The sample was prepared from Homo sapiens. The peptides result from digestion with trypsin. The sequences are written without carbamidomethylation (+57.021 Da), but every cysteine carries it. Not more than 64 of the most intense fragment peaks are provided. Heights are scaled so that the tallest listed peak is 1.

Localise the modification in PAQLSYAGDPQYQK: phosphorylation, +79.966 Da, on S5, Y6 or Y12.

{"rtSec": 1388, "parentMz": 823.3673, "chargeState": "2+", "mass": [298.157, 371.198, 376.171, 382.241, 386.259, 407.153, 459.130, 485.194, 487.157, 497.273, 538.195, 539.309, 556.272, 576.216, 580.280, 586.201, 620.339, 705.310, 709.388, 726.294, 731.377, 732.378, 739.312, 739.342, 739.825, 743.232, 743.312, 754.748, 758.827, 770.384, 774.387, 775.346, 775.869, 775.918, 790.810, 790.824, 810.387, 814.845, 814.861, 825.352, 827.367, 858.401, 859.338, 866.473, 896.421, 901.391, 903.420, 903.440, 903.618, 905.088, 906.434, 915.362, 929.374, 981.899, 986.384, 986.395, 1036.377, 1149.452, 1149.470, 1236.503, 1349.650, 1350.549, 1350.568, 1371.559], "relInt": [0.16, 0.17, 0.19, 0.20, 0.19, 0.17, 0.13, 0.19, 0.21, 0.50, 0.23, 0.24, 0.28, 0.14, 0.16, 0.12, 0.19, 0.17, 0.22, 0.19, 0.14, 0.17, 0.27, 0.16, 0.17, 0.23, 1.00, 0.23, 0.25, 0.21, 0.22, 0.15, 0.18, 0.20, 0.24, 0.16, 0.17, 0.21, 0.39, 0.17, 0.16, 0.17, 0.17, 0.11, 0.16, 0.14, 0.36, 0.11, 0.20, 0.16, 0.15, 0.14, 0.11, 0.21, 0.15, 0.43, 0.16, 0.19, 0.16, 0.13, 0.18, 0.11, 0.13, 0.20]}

Checked against y5 at 743.312, b9 at 903.420 and y8 at 986.395: Y12 fits, no fit for Y6. b5 at 497.273, y5 at 743.312 and y8 at 986.395 can be matched with the modification on Y12, but not with it on S5. The site is Y12, that is, PAQLSYAGDPQY(+79.97)QK.

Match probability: 0.99
Peak labels: int YAGD at 407.153 | y8-NH3++ at 485.194 | b5 at 497.273 | y5-NH3 at 726.294 | b7 at 731.377 | y12++ at 739.312 | y5 at 743.312 | b8-H2O at 770.384 | prec-H3PO4++ at 774.387 | prec-NH3++ at 814.861 | b9 at 903.420 | y7 at 915.362 | y8 at 986.395 | y9 at 1149.470 | y10 at 1236.503 | b12 at 1371.559